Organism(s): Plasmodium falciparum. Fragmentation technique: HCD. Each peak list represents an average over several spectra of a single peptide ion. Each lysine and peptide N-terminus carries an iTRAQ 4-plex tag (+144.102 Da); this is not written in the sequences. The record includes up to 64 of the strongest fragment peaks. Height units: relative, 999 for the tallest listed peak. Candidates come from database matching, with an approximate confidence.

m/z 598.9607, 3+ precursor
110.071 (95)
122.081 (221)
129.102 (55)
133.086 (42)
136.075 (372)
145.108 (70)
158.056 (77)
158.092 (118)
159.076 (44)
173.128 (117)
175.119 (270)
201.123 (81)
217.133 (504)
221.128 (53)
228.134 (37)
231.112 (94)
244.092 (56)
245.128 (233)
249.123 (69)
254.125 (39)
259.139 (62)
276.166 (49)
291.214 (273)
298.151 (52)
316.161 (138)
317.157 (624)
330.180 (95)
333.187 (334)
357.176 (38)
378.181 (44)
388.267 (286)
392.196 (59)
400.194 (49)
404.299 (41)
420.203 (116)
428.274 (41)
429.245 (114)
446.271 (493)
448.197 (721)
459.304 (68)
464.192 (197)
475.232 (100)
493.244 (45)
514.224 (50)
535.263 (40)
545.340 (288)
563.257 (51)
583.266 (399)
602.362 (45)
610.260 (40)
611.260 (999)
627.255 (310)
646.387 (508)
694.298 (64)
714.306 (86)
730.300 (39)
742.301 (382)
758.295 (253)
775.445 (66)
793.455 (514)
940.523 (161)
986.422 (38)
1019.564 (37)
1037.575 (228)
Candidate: GDMYM[+15.9949]PFFTVLGTR
ID confidence: good
Close rivals: GDM[+15.9949]YMPFFTVLGTR (speculative)
The peaks do not settle the modification site.
Modifications: oxidation on M5; Molecular formula: C79[13C]3H123N18[15N]O22S2; Explained intensity: 74%; Stretches of unproven order: G1-D2
Interpreted peaks, assuming the first:
136.08: immonium Y
145.11: tag ion
158.09: y1-NH3
159.08: int GT
173.13: int TV-CO
175.12: y1
201.12: int TV
217.13: int PF-CO
221.13: int FT-CO
231.11: int FT-H2O
245.13: int PF
249.12: int FT
259.14: y2-NH3
276.17: y2
316.16: y3-NH3
317.16: b2
333.19: y3
392.20: int PFF
420.20: a3
429.25: y4-NH3
446.27: y4
448.20: b3
493.24: int PFFT
545.34: y5
583.27: a4
611.26: b4
646.39: y6
694.30: b5-CH4SO
730.30: a5
758.30: b5
775.45: y7-H2O
793.46: y7
940.52: y8
1019.56: y9-H2O
1037.58: y9